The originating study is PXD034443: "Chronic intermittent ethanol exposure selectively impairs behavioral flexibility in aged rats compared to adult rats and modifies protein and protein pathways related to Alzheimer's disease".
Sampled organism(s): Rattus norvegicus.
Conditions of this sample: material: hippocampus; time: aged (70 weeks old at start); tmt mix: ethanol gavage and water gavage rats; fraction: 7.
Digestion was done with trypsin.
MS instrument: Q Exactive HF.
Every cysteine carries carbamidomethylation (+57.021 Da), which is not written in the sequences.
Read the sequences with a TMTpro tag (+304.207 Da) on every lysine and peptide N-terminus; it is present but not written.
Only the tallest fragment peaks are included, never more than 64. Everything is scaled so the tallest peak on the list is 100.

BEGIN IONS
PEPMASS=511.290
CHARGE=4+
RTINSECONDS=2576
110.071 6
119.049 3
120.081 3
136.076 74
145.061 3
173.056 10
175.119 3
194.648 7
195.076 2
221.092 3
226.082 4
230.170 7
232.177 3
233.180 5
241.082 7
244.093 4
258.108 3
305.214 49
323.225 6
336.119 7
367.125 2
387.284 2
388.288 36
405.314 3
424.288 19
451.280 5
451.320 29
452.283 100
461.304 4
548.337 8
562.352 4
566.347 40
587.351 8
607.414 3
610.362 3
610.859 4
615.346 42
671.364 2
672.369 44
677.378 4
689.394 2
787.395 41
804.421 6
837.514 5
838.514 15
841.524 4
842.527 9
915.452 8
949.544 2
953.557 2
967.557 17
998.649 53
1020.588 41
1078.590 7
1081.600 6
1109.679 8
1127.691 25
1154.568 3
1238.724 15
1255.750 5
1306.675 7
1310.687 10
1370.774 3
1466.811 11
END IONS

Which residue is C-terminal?
K, lysine.

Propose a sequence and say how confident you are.
FYGDQEKDK, 99%

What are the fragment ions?
* 452.28 = b(1)
* 136.08 = imm. Y
* 998.65 = y(3)
* 305.21 = whole tag
* 672.37 = b(3)
* 615.35 = b(2)
* 787.40 = b(4)
* 566.35 = y(2)
* 451.32 = y(1)
* 1127.69 = y(4)
* 424.29 = a(1)
* 1238.72 = y(5)-17
* 173.06 = int(GD)
* 587.35 = a(2)
* 915.45 = b(5)
* 1109.68 = y(4)-18
* 548.34 = y(2)-18
* 336.12 = int(YGD)
* 1255.75 = y(5)
* 244.09 = int(DQ)
* 677.38 = y(6)-17^2+
* 562.35 = int(EK)
* 120.08 = imm. F
* 145.06 = int(GD-28)
* 221.09 = int(YG)
* 258.11 = int(QE)
* 1370.77 = y(6)